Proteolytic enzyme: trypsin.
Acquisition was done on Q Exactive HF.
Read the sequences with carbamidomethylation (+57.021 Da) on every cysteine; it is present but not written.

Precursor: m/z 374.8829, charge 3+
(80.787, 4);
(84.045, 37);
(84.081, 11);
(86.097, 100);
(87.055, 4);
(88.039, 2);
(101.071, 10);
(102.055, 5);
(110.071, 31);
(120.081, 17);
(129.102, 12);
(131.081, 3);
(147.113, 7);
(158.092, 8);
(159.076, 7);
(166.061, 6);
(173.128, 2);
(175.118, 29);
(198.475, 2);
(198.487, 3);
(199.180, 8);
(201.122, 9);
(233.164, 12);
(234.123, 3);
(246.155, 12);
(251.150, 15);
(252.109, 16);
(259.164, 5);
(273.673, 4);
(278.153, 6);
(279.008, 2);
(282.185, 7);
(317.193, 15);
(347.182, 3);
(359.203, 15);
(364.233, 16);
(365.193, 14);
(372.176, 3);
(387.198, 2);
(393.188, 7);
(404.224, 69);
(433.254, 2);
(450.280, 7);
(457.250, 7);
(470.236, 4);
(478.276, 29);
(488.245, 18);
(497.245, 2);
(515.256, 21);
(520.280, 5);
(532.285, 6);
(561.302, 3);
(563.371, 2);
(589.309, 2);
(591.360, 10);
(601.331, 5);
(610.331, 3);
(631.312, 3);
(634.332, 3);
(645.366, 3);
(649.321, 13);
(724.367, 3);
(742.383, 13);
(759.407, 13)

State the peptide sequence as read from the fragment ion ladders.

The 3+ precursor ion, m/z 374.8829, has neutral mass 1121.627 Da.

y ladder, read from the C-terminal end, beginning with water plus a proton (19.018):
y1 175.118: +156.100 = R
y2 246.155: +71.037 = A
y3 317.193: +71.038 = A
y4 404.224: +87.031 = S
y5 532.285: +128.061 = Q
y6 645.366: +113.081 = L/I
y7 759.407: +114.041 = N
Interval from the last y ion to the full peptide (MH+): 363.23 = an unresolved gap

The b series is read from the N-terminus and starts from a proton (1.007):
b ion 364.233: +363.226 = an unresolved gap
b ion 478.276: +114.043 = N
b ion 591.360: +113.084 = L/I

Reading, N- to C-terminus: [gap 363.226]NLQSAAR (unresolved stretches are given as masses). Read L as L or I.

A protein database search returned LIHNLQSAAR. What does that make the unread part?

363.226 Da is LIH, whose residues add up to 363.227.
Peptide mass: 1121.631 Da (calculated).

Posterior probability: 0.95
Assignments: y1 175.118, y2 246.155, y3 317.193, y4 404.224, y5 532.285, y6 645.366, y7 759.407, b3 364.233, b4 478.276, b5 591.360, y1-NH3 158.092, y4-NH3 387.198, y5-NH3 515.256, y7-NH3 742.383, a2 199.180, a4 450.280, internal-SA-CO 131.081, internal-SA 159.076, internal-IH 251.150, internal-HN 252.109, internal-IHN 365.193, imm Q-NH3 84.045, imm L/I 86.097, imm N 87.055, imm Q 101.071, imm H 110.071